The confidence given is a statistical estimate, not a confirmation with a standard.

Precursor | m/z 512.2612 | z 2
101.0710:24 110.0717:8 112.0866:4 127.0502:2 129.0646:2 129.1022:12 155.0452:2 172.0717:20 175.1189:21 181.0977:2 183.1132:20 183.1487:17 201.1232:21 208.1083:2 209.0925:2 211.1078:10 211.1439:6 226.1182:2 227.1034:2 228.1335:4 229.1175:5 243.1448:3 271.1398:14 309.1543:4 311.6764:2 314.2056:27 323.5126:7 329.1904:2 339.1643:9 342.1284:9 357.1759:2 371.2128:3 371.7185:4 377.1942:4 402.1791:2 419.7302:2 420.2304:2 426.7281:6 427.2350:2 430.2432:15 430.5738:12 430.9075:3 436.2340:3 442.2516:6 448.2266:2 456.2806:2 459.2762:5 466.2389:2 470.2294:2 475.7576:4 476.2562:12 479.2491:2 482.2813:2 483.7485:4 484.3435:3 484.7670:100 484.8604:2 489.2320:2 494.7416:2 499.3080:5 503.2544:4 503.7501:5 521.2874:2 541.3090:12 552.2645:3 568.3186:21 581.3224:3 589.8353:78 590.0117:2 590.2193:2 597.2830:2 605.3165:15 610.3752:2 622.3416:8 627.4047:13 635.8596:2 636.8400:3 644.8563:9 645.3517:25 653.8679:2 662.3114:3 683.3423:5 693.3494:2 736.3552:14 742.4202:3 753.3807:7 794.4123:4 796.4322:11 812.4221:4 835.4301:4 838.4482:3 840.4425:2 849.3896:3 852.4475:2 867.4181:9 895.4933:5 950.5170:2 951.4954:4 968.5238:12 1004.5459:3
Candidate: GNVMYAGRR
How sure: almost certain
PTMs: none
Elemental formula: C42H70N16O12S
Monoisotopic mass: 1022.5080 Da
Intensity explained: 20%
Bond coverage: 6 of 8
Protein: Argininosuccinate synthase (argG, B2UP27)
Residues: 373-381
Precursor neutral mass: 1022.508 Da
Order not shown by the fragments: A6-R8
Fragment matches: 112.0866 immonium R-NH3 | 155.0452 b2-NH3 | 172.0717 b2 | 175.1189 y1 | 243.1448 a3 | 271.1398 b3 | 311.6764 y5++ | 371.2128 y3-NH3 | 377.1942 y6++ | 402.1791 b4 | 426.7281 y7++ | 442.2516 y4-NH3 | 459.2762 y4 | 483.7485 y8++ | 503.2544 prec-H2O++ | 503.7501 prec-NH3++ | 605.3165 y5-NH3 | 622.3416 y5 | 736.3552 y6-NH3 | 753.3807 y6 | 835.4301 y7-NH3 | 852.4475 y7
Looks chimeric with: EVQPIPEDKPARR [z=3] - 229.1175 b2 | 357.1759 b3 | 499.3080 y4 | 627.4047 y5 | 968.5238 y8

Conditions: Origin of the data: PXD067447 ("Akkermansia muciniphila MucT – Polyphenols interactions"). Species of origin: Akkermansia muciniphila ATCC BAA-835. Digestion was done with trypsin. Mass spectrometer: Orbitrap Exploris 480. Fragmentation method: HCD.